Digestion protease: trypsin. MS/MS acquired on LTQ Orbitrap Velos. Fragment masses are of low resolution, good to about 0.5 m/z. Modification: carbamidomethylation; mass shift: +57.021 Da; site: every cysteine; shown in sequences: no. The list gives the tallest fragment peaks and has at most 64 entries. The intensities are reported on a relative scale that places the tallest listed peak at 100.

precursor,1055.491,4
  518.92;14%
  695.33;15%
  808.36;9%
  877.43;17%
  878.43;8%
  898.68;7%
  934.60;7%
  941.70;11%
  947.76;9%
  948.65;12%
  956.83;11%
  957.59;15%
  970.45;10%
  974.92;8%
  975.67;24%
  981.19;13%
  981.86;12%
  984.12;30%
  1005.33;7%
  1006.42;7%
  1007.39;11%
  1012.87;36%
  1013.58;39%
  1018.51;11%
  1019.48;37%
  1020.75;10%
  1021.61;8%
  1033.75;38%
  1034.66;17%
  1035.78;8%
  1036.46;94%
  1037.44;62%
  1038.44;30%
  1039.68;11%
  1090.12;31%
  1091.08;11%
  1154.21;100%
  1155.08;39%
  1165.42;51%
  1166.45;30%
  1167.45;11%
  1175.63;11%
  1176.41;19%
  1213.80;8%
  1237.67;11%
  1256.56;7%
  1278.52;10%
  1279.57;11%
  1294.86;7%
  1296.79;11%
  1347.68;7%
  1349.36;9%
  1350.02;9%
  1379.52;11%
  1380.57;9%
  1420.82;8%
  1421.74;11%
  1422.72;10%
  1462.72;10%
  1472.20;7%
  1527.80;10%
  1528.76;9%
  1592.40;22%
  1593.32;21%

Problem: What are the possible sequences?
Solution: GFHEEPQVLHYDADDGGVVLQPGMTFTIEPMLNAGDYR (secure, 99%)

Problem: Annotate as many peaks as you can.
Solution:
ion	m/z
y(9)^2	518.92
y(6)	695.33
y(7)	808.36
b(15)^2	877.43
b(25)^3	898.68
b(17)^2	934.60
b(27)^3	981.19
b(18)^2	984.12
y(9)-18	1018.51
b(19)^2	1033.75
y(9)	1036.46
b(20)^2	1090.12
b(21)^2	1154.21
y(10)	1165.42
y(10)+i	1166.45
y(21)^2	1176.41
b(33)^3	1213.80
b(35)^3	1256.56
y(11)	1278.52
b(36)^3	1294.86
b(24)^2	1296.79
y(12)	1379.52
y(12)+i	1380.57
b(26)^2	1420.82
b(28)^2	1527.80
b(29)^2	1592.40

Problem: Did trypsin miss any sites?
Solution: No.

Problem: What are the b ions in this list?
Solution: b15, b17, b18, b19, b20, b21, b24, b25, b26, b27, b28, b29, b33, b35 and b36.

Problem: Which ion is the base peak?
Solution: m/z 1154.21, ion b(21)^2, the first 21 residues (GFHEEPQVLHYDADDGGVVLQ), charge 2+.

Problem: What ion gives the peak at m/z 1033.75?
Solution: The peak at m/z 1033.75 is assigned to b(19)^2, which represents the first 19 residues (GFHEEPQVLHYDADDGGVV), charge 2+.